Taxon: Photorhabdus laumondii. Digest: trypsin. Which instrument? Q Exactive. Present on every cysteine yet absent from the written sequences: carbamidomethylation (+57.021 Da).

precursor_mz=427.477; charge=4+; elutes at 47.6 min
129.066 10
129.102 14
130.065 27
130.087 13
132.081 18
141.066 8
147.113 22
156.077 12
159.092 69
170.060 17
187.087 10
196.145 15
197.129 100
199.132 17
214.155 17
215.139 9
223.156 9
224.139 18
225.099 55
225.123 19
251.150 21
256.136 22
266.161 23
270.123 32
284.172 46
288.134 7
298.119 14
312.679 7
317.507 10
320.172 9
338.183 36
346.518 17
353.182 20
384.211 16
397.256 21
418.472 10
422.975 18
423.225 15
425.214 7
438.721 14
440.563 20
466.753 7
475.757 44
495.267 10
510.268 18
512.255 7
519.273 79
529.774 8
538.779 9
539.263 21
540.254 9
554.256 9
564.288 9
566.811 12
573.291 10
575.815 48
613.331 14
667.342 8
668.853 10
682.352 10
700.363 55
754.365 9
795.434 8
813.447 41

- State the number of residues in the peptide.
  The peptide is 14 residues long.

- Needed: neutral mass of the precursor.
  Mass (neutral) 1705.879 Da, computed as (m/z − 1.00728) × 4.

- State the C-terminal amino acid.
  Lysine, written K.

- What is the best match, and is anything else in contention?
  QLEWLSHISSEIHK [99%]

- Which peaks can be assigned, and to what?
  147.11,y1 +K
284.17,y2 +H
397.26,y3 +I
199.13,y3(2+)
613.33,y5 +SE
700.36,y6 +S
813.45,y7 +I
475.76,y8(2+) +H
317.51,y8(3+)
519.27,y9(2+) +S
346.52,y9(3+)
575.82,y10(2+) +L
384.21,y10(3+)
668.85,y11(2+) +W
129.10,y1-H2O
130.09,y1-NH3
266.16,y2-H2O
682.35,y6-H2O
795.43,y7-H2O
466.75,y8-H2O(2+)
510.27,y9-H2O(2+)
566.81,y10-H2O(2+)
224.14,b2-H2O
225.12,b2-NH3
353.18,b3-H2O
539.26,b4-H2O
438.72,b7-H2O(2+)
495.27,b8-H2O(2+)
538.78,b9-H2O(2+)
214.16,a2
422.98,prec-H2O(4+)
423.23,prec-NH3(4+)
223.16,internal HI-CO
225.10,internal SH
251.15,internal HI
320.17,internal LSH-H2O
338.18,internal LSH
425.21,internal SHIS
159.09,imm. W

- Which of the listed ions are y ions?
  y1, y2, y3, y5, y6, y7, y8, y9, y10 and y11.

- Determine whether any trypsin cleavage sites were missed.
  Missed sites: 0.

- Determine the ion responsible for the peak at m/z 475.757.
  m/z 475.757 is assigned as y8(2+), that is, the last 8 residues (HISSEIHK), charge 2+.